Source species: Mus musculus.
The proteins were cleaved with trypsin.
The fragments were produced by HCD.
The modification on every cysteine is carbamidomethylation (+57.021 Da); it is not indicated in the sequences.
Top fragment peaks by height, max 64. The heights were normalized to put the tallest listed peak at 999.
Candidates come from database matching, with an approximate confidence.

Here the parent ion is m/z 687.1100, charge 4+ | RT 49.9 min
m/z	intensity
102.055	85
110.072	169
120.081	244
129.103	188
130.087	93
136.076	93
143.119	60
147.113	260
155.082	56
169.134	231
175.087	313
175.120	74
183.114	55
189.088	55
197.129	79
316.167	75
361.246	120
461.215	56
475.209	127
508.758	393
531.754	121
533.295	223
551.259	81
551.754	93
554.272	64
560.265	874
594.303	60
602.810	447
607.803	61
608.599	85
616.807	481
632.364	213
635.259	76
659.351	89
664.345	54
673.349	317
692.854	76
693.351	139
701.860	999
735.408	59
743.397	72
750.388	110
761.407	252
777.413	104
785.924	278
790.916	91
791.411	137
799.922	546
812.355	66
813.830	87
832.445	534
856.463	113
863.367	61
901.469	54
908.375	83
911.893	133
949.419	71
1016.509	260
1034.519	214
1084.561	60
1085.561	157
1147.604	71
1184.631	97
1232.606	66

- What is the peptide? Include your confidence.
  QRGPDEEHLGILGPVIW(+15.99)AEVGDTIK 90%

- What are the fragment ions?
  imm. E 102.055
imm. H 110.072
y1-H2O 129.103
y1-NH3 130.087
y1 147.113
int(GP) 155.082
int(PV-CO) 169.134
int(PV) 197.129
int(IW(+15.99)) 316.167
y3 361.246
b8^2 475.209
y9-H2O^2 508.758
b9^2 531.754
y5 533.295
b10-H2O^2 551.259
b10-NH3^2 551.754
b5 554.272
b10^2 560.265
b11-H2O^2 607.803
b11^2 616.807
y6 632.364
b12-H2O^2 664.345
b12^2 673.349
b13-H2O^2 692.854
b13-NH3^2 693.351
b13^2 701.860
y7-H2O 743.397
b14^2 750.388
y7 761.407
b15-H2O^2 790.916
b15-NH3^2 791.411
b15^2 799.922
b7 812.355
y8 832.445
b16^2 856.463
b8 949.419
y9-H2O 1016.509
y9 1034.519
y10 1147.604
b11 1232.606

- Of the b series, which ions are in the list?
  b5, b7, b8, b9, b10, b11, b12, b13, b14, b15 and b16.

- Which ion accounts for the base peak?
  The signal at m/z 701.860 corresponds to b13^2, namely the first 13 residues (QRGPDEEHLGILG), charge 2+.